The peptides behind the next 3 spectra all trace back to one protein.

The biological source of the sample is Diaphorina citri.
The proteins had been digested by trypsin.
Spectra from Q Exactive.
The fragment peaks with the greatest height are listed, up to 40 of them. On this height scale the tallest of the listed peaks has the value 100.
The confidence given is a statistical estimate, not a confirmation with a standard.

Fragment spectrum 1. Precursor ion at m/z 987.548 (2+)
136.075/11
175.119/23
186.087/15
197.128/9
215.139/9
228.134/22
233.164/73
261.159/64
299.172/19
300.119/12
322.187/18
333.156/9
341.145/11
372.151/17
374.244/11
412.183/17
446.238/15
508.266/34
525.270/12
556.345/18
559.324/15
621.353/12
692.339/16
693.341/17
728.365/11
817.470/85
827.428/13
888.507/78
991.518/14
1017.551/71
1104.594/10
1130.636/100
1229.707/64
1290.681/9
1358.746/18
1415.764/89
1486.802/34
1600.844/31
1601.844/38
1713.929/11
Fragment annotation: 175.119: y1 +R | 322.187: y2 +F | 508.266: y3 +W | 621.353: y4 +I | 817.470: y6 +PV | 888.507: y7 +A | 1017.551: y8 +E | 1130.636: y9 +L | 1229.707: y10 +V | 1358.746: y11 +E | 1415.764: y12 +G | 1486.802: y13 +A | 1600.844: y14 +N | 1713.929: y15 +I | 261.159: b2 +FI | 374.244: b3 +I | 559.324: b5 +NA | 728.365: b7-NH3 | 827.428: b8-NH3 | 233.164: a2 | 186.087: internal NA | 197.128: internal PV | 228.134: internal IN | 299.172: internal INA | 372.151: internal NAGE | 1601.844: y14 M+1
Top hit: FIINAGEVLEAPVIWFR [confident, 99%]

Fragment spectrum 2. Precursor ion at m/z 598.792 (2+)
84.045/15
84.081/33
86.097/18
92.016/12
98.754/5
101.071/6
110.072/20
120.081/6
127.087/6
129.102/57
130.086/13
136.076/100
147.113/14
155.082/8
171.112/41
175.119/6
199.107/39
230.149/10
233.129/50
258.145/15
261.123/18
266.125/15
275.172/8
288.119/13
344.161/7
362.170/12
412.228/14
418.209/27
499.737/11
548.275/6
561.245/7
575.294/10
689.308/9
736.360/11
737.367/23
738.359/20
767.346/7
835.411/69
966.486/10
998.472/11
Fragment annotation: 147.113: y1 +K | 275.172: y2 +Q | 412.228: y3 +H | 575.294: y4 +Y | 738.359: y5 +Y | 835.411: y6 +P | 418.209: y6(2+) | 998.472: y7 +Y | 499.737: y7(2+) | 199.107: b2 +TP | 362.170: b3 +Y | 129.102: y1-H2O | 130.086: y1-NH3 | 258.145: y2-NH3 | 344.161: b3-H2O | 767.346: b6-H2O | 171.112: a2 | 233.129: internal PY-CO | 261.123: internal PY | 266.125: internal HQ | 561.245: internal PYYH | 689.308: internal PYYHQ | 84.045: imm Q-NH3 | 84.081: imm K-NH3 | 101.071: imm Q | 110.072: imm H | 136.076: imm Y
Top hit: TPYPYYHQK [confident, 99%]

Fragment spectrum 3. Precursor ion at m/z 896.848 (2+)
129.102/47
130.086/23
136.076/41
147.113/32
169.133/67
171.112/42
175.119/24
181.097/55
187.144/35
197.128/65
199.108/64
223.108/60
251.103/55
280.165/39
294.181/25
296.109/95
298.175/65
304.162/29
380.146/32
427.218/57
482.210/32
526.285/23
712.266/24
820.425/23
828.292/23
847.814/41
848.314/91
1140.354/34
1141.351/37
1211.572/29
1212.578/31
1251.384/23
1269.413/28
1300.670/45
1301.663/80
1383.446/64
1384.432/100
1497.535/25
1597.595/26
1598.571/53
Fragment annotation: 147.113: y1 +K | 296.109: y2 +C(mmts) | 482.210: y4 +SV | 712.266: y6 +DD | 197.128: b2 +VP | 298.175: b3 +T | 526.285: b5 +ID | 129.102: y1-H2O | 130.086: y1-NH3 | 280.165: b3-H2O | 169.133: a2 | 427.218: internal PTID | 136.076: imm Y
Top hit: VPTIDQC(mmts)YDDDSVC(mmts)K [confident, 99%]

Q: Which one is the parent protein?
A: NADH dehydrogenase [ubiquinone] 1 beta subcomplex subunit 10 (LOC108253180, A0A3Q0J698).

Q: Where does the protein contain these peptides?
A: FIINAGEVLEAPVIWFR (17-33), TPYPYYHQK (42-50), VPTIDQCYDDDSVCK (54-68).

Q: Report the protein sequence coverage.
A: Sequence coverage: 41/136 residues, 30%.